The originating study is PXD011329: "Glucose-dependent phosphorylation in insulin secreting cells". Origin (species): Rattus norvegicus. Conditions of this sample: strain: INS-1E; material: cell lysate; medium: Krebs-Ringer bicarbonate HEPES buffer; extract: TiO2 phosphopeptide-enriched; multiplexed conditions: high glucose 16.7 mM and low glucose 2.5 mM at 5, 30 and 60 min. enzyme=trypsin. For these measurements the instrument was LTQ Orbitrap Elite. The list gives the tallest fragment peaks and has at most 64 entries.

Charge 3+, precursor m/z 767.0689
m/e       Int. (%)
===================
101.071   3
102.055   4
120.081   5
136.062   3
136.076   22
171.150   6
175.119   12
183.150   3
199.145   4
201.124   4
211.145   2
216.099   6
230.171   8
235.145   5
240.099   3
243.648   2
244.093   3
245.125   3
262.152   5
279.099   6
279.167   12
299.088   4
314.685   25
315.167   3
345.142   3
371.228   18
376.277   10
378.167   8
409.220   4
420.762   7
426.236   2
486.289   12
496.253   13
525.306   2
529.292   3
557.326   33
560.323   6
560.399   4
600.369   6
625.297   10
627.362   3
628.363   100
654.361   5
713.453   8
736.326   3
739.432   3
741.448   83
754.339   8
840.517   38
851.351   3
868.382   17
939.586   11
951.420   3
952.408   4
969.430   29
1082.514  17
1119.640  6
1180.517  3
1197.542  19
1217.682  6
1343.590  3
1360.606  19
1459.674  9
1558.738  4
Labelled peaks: 628.36 b5, 741.45 b6, 840.52 b7, 557.33 b4, 969.43 y8, 136.08 Y immonium, 1360.61 y11, 1197.54 y10, 868.38 y7, 1082.51 y9, 496.25 y4, 175.12 y1, 486.29 b3, 939.59 b8, 625.30 y5, 1459.67 y12, 378.17 int. VYD, 754.34 y6, 230.17 tag ion, 713.45 a6, 1217.68 b10, 216.10 int. TN, 279.10 int. YD, 600.37 a5, 171.15 int. VV-CO, 120.08 F immonium, 262.15 y2, 102.06 E immonium, 199.15 int. VV, 952.41 y8-NH3, 409.22 y3, 1558.74 y13, 244.09 int. NE, 736.33 y6-H2O, 851.35 y7-NH3, 1180.52 y10-NH3, 1343.59 y11-NH3, 245.13 y2-NH3, 101.07 Q immonium, 951.42 y8-H2O, 345.14 int. TNE
Possible sequences:
  [TMT6plex]-GAQAAIVVYDITNEESFSR 0.99
Elemental formula: C98[13C]4H160N25[15N]O34
Theoretical neutral mass: 2298.1695 Da
Explained intensity: 80%
Backbone bonds with an ion: 16 of 18
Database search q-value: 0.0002
Measured neutral mass: 2298.185 Da